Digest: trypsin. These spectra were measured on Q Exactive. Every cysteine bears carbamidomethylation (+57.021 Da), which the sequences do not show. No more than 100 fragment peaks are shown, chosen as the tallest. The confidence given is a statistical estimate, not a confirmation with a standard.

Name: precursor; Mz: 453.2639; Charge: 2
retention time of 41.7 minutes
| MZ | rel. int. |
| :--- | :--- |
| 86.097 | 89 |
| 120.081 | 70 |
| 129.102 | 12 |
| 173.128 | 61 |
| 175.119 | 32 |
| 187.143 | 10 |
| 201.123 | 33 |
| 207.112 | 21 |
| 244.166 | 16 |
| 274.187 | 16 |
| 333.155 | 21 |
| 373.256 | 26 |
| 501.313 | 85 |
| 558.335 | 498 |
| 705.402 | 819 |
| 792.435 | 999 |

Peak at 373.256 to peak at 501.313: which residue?
The interval measures 128.057 and matches glutamine (Q), residue mass 128.059.

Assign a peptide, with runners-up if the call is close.
LSFGQVVR - confident

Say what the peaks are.
175.119 -> y1; 274.187 -> y2; 373.256 -> y3; 501.313 -> y4; 558.335 -> y5; 705.402 -> y6; 792.435 -> y7; 201.123 -> b2; 173.128 -> a2; 333.155 -> internal-FGQ; 86.097 -> immonium L/I; 120.081 -> immonium F

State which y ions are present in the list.
y1, y2, y3, y4, y5, y6 and y7.

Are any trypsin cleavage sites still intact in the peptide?
Missed cleavages: none.

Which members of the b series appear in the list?
b2.